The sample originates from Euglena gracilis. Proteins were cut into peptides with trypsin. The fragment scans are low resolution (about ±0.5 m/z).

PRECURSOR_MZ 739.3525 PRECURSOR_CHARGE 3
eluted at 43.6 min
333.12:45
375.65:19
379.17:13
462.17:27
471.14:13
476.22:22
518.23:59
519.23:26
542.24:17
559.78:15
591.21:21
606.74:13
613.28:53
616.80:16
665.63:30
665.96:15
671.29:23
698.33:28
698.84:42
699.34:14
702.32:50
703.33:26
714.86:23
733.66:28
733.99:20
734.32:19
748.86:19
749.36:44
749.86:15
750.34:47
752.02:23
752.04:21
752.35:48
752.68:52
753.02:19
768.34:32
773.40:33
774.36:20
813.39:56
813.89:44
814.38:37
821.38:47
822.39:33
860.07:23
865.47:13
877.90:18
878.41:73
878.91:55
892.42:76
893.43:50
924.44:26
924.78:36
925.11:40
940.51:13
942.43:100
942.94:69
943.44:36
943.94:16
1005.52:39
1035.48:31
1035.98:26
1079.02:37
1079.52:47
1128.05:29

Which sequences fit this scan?
FGQEEETYNIIAAHAYFGR
Estimated probability: 99%

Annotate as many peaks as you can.
b3	333.12
y6^2	375.65
y3	379.17
b4	462.17
y4	542.24
y10^2	559.78
b5	591.21
b10^2	606.74
y5	613.28
y11^2	616.80
y12^2 or b12^2	698.33
b13^2	733.99
y13^2	749.36
y6	750.34
y14^2	813.39
y7	821.38
y15^2	878.41
y8	892.42
y8 iso1	893.43
y16^2	942.43
y9	1005.52
y18^2	1035.48